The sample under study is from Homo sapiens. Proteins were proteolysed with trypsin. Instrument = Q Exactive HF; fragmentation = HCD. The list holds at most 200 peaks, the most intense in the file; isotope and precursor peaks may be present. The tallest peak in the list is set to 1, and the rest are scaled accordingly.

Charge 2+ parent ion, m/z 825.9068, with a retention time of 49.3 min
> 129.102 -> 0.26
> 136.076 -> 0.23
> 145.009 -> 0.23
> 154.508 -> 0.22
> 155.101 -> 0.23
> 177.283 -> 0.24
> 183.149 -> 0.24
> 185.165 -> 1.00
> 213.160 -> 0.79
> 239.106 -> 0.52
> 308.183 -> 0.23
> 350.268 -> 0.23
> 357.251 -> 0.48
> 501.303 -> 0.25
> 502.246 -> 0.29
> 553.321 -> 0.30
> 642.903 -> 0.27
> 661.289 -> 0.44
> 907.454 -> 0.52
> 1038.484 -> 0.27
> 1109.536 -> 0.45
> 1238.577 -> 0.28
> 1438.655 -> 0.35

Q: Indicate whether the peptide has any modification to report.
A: No reportable modification.

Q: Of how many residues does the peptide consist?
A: Residue count: 15.

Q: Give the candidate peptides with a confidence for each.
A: IVEAEAMNYEGSPIK, probability 99%

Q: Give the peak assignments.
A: a2 = 185.165 | b2 = 213.160 | y8 = 907.454 | y3 = 357.251 | y10 = 1109.536 | y13 = 1438.655 | y11 = 1238.577 | y1-H2O = 129.102 | y5 = 501.303 | Y immonium = 136.076

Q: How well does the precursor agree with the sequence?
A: Computed m/z 825.9058, giving +1.2 ppm error.

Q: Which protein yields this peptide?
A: Nucleophosmin (NPM1, P06748), residues 59 to 73.

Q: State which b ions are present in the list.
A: b2.

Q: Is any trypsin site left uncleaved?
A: No.